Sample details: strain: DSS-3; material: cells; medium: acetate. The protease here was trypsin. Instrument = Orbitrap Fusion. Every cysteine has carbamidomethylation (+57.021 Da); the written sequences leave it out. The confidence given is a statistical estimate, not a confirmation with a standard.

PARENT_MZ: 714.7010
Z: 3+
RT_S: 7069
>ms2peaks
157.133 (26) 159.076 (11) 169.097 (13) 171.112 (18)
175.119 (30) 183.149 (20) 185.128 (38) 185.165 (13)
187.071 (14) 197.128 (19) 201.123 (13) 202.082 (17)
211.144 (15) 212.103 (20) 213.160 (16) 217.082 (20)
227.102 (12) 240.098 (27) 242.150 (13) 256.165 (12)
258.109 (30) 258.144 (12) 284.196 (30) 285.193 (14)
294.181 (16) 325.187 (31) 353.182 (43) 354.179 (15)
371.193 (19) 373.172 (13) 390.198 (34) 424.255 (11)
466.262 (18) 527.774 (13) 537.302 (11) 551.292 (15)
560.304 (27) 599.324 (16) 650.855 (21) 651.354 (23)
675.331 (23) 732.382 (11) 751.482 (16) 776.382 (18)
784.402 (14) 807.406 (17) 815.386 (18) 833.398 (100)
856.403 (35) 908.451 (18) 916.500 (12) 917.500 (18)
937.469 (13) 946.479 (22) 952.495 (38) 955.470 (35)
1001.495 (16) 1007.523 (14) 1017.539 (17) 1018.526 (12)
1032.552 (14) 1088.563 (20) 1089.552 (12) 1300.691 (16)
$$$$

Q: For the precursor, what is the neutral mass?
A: From (m/z − 1.00728) × 3 we get 2141.081 Da.

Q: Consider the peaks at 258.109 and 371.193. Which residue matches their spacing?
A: The spacing comes out at 113.084. That corresponds to leucine or isoleucine (L/I), residue mass 113.084.

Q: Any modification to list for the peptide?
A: No modification to report.

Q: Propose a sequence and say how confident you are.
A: EQLLADADVVAALGTDGINEK - 0.99

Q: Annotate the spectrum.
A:
| m/z | ion |
|---|---|
| 159.08 | internal-GT |
| 171.11 | internal-VA |
| 187.07 | internal-AD |
| 217.08 | internal-TD |
| 240.10 | b(2)-H2O |
| 242.15 | internal-QL |
| 256.17 | internal-AAL |
| 258.11 | b(2) |
| 258.14 | y(2)-H2O |
| 353.18 | b(3)-H2O |
| 371.19 | b(3) |
| 373.17 | y(3)-NH3 |
| 390.20 | y(3) |
| 466.26 | b(4)-H2O |
| 537.30 | b(5)-H2O |
| 560.30 | y(5) |
| 675.33 | y(6) |
| 776.38 | y(7) |
| 815.39 | y(8)-H2O |
| 833.40 | y(8) |
| 856.40 | b(8) |
| 937.47 | b(9)-H2O |
| 946.48 | y(9) |
| 955.47 | b(9) |
| 1088.56 | y(11) |
Another precursor seems to contribute: AIVMPNLVPPVVTGAQAAAYR, 3+, precursor 713.40. Ions: y(1) 175.12, b(2) 185.13, b(3) 284.20, y(5) 551.29, y(8) 807.41, y(10) 1007.52